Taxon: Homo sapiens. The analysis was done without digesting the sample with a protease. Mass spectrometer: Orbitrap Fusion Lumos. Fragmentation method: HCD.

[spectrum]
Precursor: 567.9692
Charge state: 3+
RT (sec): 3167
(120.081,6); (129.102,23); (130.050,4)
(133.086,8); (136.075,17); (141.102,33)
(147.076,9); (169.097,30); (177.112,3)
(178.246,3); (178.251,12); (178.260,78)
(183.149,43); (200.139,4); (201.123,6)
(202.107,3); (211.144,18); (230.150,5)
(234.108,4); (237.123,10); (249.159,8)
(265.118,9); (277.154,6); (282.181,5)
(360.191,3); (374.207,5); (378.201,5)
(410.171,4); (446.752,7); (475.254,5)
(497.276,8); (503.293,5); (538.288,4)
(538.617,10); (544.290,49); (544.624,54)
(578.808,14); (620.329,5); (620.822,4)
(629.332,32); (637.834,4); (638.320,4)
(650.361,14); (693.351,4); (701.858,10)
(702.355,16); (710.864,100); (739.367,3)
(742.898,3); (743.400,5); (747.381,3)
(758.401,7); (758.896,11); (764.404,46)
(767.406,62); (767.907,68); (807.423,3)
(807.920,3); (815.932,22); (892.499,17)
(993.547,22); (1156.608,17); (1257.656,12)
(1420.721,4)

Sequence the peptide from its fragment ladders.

Precursor (3+) at m/z 567.9692: neutral mass 1700.886 Da.

y series | from C-terminus | start H2O + H+ (19.018):
y1 147.076: +128.058 = Q
y2 234.108: +87.032 = S
y4 503.293: +269.185 = possibly L/I + R
y5 650.361: +147.068 = F
y6 764.404: +114.043 = N
y7 892.499: +128.095 = K
y8 993.547: +101.048 = T
y9 1156.608: +163.061 = Y
y10 1257.656: +101.048 = T
y11 1420.721: +163.065 = Y
MH+ exceeds the last y ion by 281.17, corresponding to residues left unassigned

b ladder from the N-terminus, baseline proton = 1.007:
b2 169.097: +168.090 = possibly A + P
b3 282.181: +113.084 = L/I

So far the sequence reads (168.090 Da)LYTYTKNF(269.185 Da)SQ, with masses in place of the unread parts. Leu and Ile weigh the same, so both are written L.

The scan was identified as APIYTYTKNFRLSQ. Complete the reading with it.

168.090 Da is AP, whose residues add up to 168.090.
269.185 Da is RL, whose residues add up to 269.185.
The peptide's calculated mass is 1700.889 Da.

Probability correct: 0.99
Ions assigned: [(120.081, "immonium F"), (130.050, "y1-NH3"), (136.075, "immonium Y"), (141.102, "a2"), (147.076, "y1"), (169.097, "b2"), (183.149, "int(PI-CO)"), (201.123, "int(LS)"), (211.144, "int(PI)"), (230.150, "int(TK)"), (234.108, "y2"), (237.123, "int(YT-CO)"), (249.159, "int(IY-CO)"), (265.118, "int(YT)"), (277.154, "int(IY)"), (282.181, "b3"), (360.191, "int(IYT-H2O)"), (374.207, "int(PIY)"), (378.201, "int(IYT)"), (446.752, "y7++"), (475.254, "int(PIYT)"), (497.276, "y8++"), (503.293, "y4"), (544.290, "y13+++"), (544.624, "y13+++ isotope"), (578.808, "y9++"), (620.329, "y10-H2O++"), (620.822, "y10-NH3++"), (629.332, "y10++"), (638.320, "int(PIYTY)"), (650.361, "y5"), (701.858, "y11-H2O++"), (702.355, "y11-NH3++"), (710.864, "y11++"), (739.367, "int(PIYTYT)"), (747.381, "y6-NH3"), (758.401, "y12-H2O++"), (758.896, "y12-NH3++"), (764.404, "y6"), (767.406, "y12++"), (767.907, "y12++ isotope"), (807.423, "y13-NH3++"), (807.920, "y13-NH3++ isotope"), (815.932, "y13++"), (892.499, "y7"), (993.547, "y8"), (1156.608, "y9"), (1257.656, "y10"), (1420.721, "y11")]